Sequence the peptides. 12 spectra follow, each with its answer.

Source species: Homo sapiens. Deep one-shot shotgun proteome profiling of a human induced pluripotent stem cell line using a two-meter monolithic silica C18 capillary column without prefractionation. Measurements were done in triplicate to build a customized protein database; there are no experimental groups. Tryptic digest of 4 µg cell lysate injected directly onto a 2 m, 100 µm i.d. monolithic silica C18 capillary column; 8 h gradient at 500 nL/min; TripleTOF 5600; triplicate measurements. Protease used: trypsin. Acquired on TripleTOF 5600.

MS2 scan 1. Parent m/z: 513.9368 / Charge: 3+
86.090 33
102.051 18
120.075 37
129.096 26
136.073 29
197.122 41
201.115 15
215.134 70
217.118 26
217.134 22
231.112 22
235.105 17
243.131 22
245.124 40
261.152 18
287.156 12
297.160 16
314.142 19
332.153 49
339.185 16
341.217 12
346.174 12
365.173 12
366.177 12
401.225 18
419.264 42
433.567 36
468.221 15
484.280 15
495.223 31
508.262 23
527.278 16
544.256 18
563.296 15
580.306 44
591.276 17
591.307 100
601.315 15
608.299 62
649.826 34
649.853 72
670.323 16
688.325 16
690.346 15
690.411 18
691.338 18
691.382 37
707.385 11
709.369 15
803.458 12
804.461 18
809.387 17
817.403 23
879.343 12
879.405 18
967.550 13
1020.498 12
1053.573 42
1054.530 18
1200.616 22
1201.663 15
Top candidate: EIPFSYLVGDSGKK
Posterior probability: 90%
PTMs: none | Calculated mass: 1538.7981 Da | Precursor mass error: -6.2 ppm | Protein's organism: Homo sapiens
Assignments:
mz,ion
419.264,y4
591.307,y6
803.458,y8
1053.573,y10
527.278,y10++
1200.616,y11
243.131,b2
287.156,y6-H2O++
508.262,prec-NH3+++

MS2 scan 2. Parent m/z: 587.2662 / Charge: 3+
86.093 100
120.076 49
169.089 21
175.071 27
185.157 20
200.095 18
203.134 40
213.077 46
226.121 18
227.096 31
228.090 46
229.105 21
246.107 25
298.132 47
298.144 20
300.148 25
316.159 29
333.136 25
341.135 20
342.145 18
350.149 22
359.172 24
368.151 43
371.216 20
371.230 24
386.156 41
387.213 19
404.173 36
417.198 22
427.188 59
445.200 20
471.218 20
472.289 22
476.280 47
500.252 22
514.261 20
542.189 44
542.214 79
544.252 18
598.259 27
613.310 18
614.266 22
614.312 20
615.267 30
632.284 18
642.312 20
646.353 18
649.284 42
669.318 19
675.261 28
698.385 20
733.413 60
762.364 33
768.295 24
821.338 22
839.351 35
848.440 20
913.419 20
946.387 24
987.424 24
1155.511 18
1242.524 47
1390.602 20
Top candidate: SSASAPDVDDPEAFPALA
Posterior probability: 90%
PTMs: none | Calculated mass: 1758.7948 Da | Precursor mass error: -10.2 ppm | Protein's organism: Homo sapiens
Assignments:
mz,ion
371.230,y4
175.071,b2
246.107,b3
333.136,b4
404.173,b5
1242.524,b13

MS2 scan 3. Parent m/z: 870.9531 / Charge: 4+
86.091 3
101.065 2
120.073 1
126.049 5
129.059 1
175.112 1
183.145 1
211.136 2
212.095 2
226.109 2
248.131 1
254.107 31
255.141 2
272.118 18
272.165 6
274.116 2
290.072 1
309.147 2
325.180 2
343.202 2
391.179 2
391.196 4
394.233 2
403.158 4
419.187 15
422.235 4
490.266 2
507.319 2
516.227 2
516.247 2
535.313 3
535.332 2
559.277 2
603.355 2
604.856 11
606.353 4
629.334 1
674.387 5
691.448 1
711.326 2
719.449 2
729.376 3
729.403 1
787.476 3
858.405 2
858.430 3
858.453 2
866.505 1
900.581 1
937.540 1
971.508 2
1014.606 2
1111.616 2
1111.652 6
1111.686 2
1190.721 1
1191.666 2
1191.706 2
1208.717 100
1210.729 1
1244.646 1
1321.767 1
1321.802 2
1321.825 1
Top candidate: IC(cam)ELLPEAAINDVYLAPLLQC(cam)LIEGLSAEPR
Posterior probability: 90%
PTMs: carbamidomethylation on C2 and carbamidomethylation on C21 | Calculated mass: 3479.8044 Da | Precursor mass error: -6.1 ppm | Protein's organism: Homo sapiens
Assignments:
mz,ion
272.165,y2
559.277,y5
729.376,y7
858.430,y8
971.508,y9
1244.646,y11
274.116,b2
403.158,b3
516.247,b4
629.334,b5
255.141,y2-NH3

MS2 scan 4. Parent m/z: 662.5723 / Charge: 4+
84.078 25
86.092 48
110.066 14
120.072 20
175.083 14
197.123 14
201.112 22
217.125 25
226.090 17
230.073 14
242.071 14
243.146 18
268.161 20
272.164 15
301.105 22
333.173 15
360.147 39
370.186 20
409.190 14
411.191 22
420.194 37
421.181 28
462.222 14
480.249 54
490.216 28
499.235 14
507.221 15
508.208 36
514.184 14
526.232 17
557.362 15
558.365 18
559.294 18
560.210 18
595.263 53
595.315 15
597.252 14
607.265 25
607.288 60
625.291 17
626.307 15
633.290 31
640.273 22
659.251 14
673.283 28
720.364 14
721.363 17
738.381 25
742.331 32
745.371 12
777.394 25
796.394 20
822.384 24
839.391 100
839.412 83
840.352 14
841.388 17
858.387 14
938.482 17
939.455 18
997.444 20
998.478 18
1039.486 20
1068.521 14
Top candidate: ETAHSVLGSDANDVVITVPFDFGEK
Posterior probability: 90%
PTMs: none | Calculated mass: 2646.2813 Da | Precursor mass error: -8.0 ppm | Protein's organism: Homo sapiens
Assignments:
mz,ion
333.173,y3
480.249,y4
595.263,y5
742.331,y6
839.391,y7
420.194,y7++
526.232,b5
625.291,b6
738.381,b7
997.444,b10
499.235,b10++
411.191,y7-H2O++
421.181,b4-H2O
508.208,b5-H2O
607.288,b6-H2O
720.364,b7-H2O
777.394,b8-H2O
640.273,b13-H2O++
796.394,b16-NH3++
507.221,int. PFDF

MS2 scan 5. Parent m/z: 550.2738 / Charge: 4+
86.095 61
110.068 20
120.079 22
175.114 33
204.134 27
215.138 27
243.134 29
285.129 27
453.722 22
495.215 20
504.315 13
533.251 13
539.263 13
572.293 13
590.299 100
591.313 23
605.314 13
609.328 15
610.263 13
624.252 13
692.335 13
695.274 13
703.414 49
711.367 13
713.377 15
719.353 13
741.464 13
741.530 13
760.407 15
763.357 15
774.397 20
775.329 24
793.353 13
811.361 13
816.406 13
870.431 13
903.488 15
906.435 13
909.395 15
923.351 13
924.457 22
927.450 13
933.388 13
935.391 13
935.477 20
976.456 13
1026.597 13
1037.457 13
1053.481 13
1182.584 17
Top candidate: VHEENTTIEELEALGESLGK
Posterior probability: 90%
PTMs: none | Calculated mass: 2197.0750 Da | Precursor mass error: -4.1 ppm | Protein's organism: Homo sapiens
Assignments:
mz,ion
204.134,y2
903.488,y9
495.215,b4
811.361,b7
924.457,b8
1053.481,b9
572.293,y6-H2O
793.353,b7-H2O
906.435,b8-H2O
453.722,b8-H2O++
86.095,L/I immonium

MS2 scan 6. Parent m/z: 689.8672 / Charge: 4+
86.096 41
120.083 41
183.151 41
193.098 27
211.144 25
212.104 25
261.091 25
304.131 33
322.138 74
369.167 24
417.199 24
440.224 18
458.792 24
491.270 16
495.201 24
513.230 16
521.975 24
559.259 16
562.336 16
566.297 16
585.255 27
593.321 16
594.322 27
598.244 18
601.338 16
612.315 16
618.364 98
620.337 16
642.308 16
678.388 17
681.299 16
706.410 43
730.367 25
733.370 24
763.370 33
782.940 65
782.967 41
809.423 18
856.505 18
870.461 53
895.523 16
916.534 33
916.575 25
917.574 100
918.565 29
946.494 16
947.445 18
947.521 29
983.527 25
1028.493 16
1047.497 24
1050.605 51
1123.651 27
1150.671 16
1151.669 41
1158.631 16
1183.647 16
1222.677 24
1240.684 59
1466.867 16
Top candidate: GYTLPQGTEVFPLLGSILHDPNIFK
Posterior probability: 90%
PTMs: none | Calculated mass: 2755.4585 Da | Precursor mass error: -6.8 ppm | Protein's organism: Homo sapiens
Assignments:
mz,ion
618.364,y5
870.461,y7
983.527,y8
1183.647,y10
1240.684,y11
521.975,y14+++
322.138,b3
947.445,b9
601.338,y5-NH3
1222.677,y11-H2O
612.315,y11-NH3++
304.131,b3-H2O
1028.493,b10-H2O
193.098,a2
513.230,int. PQGTE
86.096,L/I immonium
120.083,F immonium

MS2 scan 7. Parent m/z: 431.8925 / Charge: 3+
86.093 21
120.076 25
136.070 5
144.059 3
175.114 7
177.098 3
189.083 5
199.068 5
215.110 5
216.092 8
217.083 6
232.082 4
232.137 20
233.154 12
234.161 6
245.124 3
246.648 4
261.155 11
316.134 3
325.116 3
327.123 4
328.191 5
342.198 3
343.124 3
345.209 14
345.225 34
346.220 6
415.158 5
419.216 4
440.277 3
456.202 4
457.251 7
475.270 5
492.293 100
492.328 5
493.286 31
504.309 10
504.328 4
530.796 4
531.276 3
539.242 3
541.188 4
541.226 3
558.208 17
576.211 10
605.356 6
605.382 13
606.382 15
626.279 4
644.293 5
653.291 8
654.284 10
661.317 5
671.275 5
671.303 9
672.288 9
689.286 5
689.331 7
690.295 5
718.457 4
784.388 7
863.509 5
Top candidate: DTQSGSLLFIGR
Posterior probability: 99%
PTMs: none | Calculated mass: 1292.6725 Da | Precursor mass error: -13.0 ppm | Protein's organism: Homo sapiens
Assignments:
mz,ion
232.137,y2
345.225,y3
492.293,y4
246.648,y4++
605.382,y5
718.457,y6
475.270,y9++
217.083,b2
215.110,y2-NH3
530.796,y10-NH3++
199.068,b2-H2O
558.208,b6-H2O
671.303,b7-H2O
672.288,b7-NH3
784.388,b8-H2O
189.083,a2

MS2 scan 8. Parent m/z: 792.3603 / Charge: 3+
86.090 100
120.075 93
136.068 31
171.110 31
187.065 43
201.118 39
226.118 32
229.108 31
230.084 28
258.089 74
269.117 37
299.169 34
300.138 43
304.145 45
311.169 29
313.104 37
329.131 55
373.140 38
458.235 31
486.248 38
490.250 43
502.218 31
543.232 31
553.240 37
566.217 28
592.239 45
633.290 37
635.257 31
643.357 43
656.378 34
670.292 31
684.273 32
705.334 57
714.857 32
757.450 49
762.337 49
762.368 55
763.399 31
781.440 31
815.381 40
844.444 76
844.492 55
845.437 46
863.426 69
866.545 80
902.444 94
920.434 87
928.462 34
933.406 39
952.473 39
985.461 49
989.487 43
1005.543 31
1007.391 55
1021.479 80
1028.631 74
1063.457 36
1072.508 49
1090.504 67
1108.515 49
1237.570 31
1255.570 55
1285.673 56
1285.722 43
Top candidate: GEADLFDSGDIFSTGTGSQSVER
Posterior probability: 90%
PTMs: none | Calculated mass: 2374.0561 Da | Precursor mass error: +1.3 ppm
Assignments:
mz,ion
490.250,y4
705.334,y6
762.368,y7
863.426,y8
920.434,y9
1021.479,y10
1108.515,y11
1255.570,y12
373.140,b4
633.290,b6
1007.391,b10
902.444,y9-H2O
1090.504,y11-H2O
1237.570,y12-H2O
762.337,y15-NH3++

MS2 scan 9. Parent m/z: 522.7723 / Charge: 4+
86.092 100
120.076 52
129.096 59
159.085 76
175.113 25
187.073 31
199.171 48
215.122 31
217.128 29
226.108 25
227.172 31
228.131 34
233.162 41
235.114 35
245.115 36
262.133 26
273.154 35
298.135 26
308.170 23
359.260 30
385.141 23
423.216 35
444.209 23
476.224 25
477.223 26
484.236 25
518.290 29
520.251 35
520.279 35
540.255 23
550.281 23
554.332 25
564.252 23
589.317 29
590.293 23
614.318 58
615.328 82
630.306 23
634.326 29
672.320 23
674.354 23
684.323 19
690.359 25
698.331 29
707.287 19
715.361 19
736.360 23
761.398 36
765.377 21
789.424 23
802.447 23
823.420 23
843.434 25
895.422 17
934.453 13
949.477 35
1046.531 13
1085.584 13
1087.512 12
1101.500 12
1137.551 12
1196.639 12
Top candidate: AILQQLGLNSTC(cam)DDSILVK
Posterior probability: 90%
PTMs: carbamidomethylation on C12 | Calculated mass: 2087.0933 Da | Precursor mass error: -15.9 ppm | Protein's organism: Homo sapiens
Assignments:
mz,ion
359.260,y3
789.424,y7
949.477,y8
1137.551,y10
554.332,b5
823.420,y15-NH3++

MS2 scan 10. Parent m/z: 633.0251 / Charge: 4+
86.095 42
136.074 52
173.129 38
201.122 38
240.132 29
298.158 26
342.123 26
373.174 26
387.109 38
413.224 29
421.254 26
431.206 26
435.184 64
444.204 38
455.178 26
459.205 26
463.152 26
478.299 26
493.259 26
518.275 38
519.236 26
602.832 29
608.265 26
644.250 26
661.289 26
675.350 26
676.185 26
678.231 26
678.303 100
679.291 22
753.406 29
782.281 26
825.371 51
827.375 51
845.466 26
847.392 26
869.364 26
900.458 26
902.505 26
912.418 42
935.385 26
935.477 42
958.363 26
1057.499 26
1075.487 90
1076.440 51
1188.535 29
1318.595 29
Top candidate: SLDDSC(cam)SQLTSFLYSFC(cam)QQSR
Posterior probability: 90%
PTMs: carbamidomethylation on C6 and carbamidomethylation on C17 | Calculated mass: 2528.0948 Da | Precursor mass error: -9.3 ppm | Protein's organism: Homo sapiens
Assignments:
mz,ion
518.275,y4
678.303,y5
825.371,y6
1188.535,y9
201.122,b2
678.231,b6
1318.595,y10-NH3
173.129,a2
86.095,L/I immonium
136.074,Y immonium

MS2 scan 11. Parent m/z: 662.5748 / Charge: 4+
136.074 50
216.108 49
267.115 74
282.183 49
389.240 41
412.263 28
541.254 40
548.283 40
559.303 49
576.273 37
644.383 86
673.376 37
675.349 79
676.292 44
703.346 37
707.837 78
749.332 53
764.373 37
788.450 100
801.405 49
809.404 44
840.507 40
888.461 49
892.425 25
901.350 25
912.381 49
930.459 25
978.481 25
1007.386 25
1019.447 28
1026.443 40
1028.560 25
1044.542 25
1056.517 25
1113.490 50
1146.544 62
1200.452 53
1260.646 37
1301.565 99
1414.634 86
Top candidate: MYVPALIFGQLLTSSNYDDDEKK
Posterior probability: 90%
PTMs: none | Calculated mass: 2646.2887 Da | Precursor mass error: -7.0 ppm | Protein's organism: Homo sapiens
Assignments:
mz,ion
749.332,y6
912.381,y7
1026.443,y8
1113.490,y9
1301.565,y11
1414.634,y12
707.837,y12++
764.373,y13++
930.459,y16++
675.349,b6
788.450,b7
978.481,y17-NH3++
267.115,a2
282.183,int. PAL
136.074,Y immonium

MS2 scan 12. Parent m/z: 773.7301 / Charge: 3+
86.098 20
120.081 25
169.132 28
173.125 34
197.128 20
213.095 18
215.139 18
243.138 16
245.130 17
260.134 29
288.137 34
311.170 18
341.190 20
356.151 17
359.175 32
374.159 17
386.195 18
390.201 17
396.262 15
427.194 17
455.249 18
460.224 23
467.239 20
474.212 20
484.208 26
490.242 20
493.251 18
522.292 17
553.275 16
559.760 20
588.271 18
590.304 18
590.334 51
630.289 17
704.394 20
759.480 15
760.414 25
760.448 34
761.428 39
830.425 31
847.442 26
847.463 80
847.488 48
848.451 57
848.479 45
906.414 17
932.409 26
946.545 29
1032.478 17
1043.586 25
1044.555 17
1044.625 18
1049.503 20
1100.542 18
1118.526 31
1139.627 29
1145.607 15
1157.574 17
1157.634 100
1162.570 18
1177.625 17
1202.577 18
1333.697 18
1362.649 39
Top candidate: TWGQYWQVLGGPVSGLSIGTGR
Posterior probability: 90%
PTMs: none | Calculated mass: 2318.1808 Da | Precursor mass error: -5.3 ppm | Protein's organism: Homo sapiens
Assignments:
mz,ion
590.334,y6
760.448,y8
847.463,y9
946.545,y10
1043.586,y11
522.292,y11++
1157.634,y13
288.137,b2
1049.503,b8
1162.570,b9
830.425,y9-NH3
1139.627,y13-H2O
932.409,b7-H2O
1032.478,b8-NH3
1202.577,b10-NH3
86.098,L/I immonium